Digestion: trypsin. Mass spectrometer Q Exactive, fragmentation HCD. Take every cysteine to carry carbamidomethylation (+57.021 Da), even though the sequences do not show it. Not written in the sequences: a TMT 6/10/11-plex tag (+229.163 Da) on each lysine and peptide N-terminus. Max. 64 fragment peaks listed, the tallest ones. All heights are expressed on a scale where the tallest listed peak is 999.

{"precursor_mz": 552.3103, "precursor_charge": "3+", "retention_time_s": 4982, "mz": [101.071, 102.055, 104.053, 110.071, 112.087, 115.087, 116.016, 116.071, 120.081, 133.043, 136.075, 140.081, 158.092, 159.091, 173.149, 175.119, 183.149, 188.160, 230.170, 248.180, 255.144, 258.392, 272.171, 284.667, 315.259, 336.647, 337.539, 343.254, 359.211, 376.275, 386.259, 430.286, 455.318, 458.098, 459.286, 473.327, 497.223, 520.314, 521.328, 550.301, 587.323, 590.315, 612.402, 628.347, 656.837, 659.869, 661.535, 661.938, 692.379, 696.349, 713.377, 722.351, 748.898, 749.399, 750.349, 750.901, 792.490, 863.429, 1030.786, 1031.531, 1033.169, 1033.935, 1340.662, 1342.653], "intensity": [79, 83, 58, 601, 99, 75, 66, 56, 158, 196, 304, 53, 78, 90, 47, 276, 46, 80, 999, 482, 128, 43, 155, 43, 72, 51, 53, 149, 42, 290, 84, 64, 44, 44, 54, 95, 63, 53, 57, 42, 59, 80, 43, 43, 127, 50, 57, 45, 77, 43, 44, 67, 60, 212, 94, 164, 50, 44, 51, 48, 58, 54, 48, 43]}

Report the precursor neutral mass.
The calculation (m/z − 1.00728) × 3 returns 1653.909 Da.

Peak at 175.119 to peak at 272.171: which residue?
Taking the difference yields 97.052, in agreement with proline (P), residue mass 97.053.

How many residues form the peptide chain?
Residue count: 9.

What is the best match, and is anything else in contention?
* LSCCLYKPR 99%

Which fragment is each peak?
whole tag = 230.17, immonium Y = 136.08, y1 = 175.12, immonium C(cam) = 133.04, y2 = 272.17, b1 = 343.25, y2-NH3 = 255.14, y8(2+) = 656.84, immonium R-NH3 = 112.09, b4 = 750.35, b3 = 590.32, y1-NH3 = 158.09, b7(2+) = 692.38, a1 = 315.26, a4 = 722.35, b2 = 430.29, y4 = 792.49, b5 = 863.43, y3-NH3 = 612.40

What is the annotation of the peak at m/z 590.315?
m/z 590.315 corresponds to b3, i.e. the first 3 residues (LSC), charge 1+.

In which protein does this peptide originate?
ATPase MORC2A (Morc2a, Q69ZX6), residues 267 to 275.

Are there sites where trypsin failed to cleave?
Count: 0.

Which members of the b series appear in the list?
b1, b2, b3, b4, b5 and b7.